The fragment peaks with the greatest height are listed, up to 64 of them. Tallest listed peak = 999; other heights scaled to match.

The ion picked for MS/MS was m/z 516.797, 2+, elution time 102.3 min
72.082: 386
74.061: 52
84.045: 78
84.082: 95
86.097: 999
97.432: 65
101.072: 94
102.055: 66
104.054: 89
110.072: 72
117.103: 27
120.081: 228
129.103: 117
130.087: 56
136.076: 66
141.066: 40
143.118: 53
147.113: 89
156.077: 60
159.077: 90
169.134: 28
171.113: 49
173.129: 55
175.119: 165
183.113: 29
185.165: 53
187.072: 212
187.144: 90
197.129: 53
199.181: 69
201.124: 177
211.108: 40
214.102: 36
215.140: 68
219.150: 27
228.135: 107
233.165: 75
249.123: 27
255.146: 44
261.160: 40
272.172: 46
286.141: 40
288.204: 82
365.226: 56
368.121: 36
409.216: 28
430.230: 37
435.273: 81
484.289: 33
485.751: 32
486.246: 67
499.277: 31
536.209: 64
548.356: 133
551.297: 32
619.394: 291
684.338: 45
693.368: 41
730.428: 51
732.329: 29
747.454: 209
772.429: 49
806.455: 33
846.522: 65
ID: GEVQALFLR
Certainty: 99%
PTMs: none
Molecular formula: C47H77N13O13
Matched intensity: 59%
Backbone bonds with an ion: 7 of 8
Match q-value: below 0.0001
Protein: 4'-phosphopantetheine phosphatase (Pank4, Q80YV4)
Location: 346-354
Taxon: Mus musculus
Peak identities: 175.119 = y1, 288.204 = y2, 435.273 = y3, 548.356 = y4, 619.394 = y5, 747.454 = y6, 846.522 = y7, 187.072 = b2, 286.141 = b3, 730.428 = y6-NH3, 159.077 = a2, 228.135 = internal VQ, 233.165 = internal LF-CO, 261.160 = internal LF, 72.082 = immonium V, 84.045 = immonium E-H2O, 86.097 = immonium L/I, 101.072 = immonium Q, 102.055 = immonium E, 120.081 = immonium F

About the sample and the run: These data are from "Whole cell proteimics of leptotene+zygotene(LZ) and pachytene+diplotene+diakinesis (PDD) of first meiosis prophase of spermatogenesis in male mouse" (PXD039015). The sample originates from Mus musculus. Proteolysis was carried out with trypsin. Instrument: Q Exactive Plus, HCD.